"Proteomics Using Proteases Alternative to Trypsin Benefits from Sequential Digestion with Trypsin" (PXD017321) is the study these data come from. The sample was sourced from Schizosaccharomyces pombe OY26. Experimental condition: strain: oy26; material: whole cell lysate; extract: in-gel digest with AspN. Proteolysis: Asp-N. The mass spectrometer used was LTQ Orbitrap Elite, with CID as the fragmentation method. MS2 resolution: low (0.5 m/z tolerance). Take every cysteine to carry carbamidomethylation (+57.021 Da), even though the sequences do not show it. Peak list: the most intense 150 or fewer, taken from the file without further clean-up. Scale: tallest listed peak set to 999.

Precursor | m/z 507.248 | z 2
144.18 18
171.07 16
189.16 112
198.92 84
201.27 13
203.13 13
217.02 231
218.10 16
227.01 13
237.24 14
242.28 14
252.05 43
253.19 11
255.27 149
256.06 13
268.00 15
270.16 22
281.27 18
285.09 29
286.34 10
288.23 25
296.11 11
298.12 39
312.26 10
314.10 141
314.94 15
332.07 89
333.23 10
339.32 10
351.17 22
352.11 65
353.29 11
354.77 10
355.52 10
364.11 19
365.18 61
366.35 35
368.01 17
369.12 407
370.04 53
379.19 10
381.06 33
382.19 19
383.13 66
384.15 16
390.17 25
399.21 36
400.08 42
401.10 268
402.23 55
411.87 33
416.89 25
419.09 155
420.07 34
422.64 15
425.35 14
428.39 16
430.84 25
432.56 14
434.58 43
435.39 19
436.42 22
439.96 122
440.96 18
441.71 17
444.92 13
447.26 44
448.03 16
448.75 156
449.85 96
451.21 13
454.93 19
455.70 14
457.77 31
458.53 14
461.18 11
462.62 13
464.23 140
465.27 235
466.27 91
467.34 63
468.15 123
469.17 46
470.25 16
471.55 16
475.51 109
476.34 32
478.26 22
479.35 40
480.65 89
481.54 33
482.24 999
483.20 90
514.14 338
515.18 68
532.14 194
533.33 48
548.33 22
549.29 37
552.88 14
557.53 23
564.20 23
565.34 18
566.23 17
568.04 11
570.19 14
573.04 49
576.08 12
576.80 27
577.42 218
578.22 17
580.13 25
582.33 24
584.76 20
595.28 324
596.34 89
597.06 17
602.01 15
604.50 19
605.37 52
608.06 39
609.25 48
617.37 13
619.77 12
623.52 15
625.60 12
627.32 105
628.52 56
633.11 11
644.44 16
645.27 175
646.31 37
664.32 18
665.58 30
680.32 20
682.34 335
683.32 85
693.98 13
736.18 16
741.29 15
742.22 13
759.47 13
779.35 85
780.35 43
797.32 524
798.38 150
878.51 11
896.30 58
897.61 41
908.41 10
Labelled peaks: 369.12 = y3 | 482.24 = y4 | 595.28 = y5 | 682.34 = y6 | 797.32 = y7 | 217.02 = b2 | 332.07 = b3 | 419.09 = b4 | 532.14 = b5 | 645.27 = b6 | 896.30 = b8 | 448.75 = b8²⁺ | 351.17 = y3-H2O | 352.11 = y3-NH3 | 464.23 = y4-H2O | 465.27 = y4-NH3 | 779.35 = y7-H2O | 198.92 = b2-H2O | 314.10 = b3-H2O | 401.10 = b4-H2O | 514.14 = b5-H2O | 627.32 = b6-H2O | 189.16 = a2 | 353.29 = y3-NH3 13C | 370.04 = y3 13C | 402.23 = b4-H2O 13C | 420.07 = b4 13C | 466.27 = y4-NH3 13C | 483.20 = y4 13C | 515.18 = b5-H2O 13C | 533.33 = b5 13C | 596.34 = y5 13C | 628.52 = b6-H2O 13C | 646.31 = b6 13C | 683.32 = y6 13C | 798.38 = y7 13C
Candidate: DTDSILNHV
Est. probability: 99%
Competing matches: n/a
Chemical formula: C42H68N12O17 | Calculated monoisotopic mass: 1012.4825 Da | Neutral mass: 1012.481 Da | Order taken from the database: D1-T2, N7-H8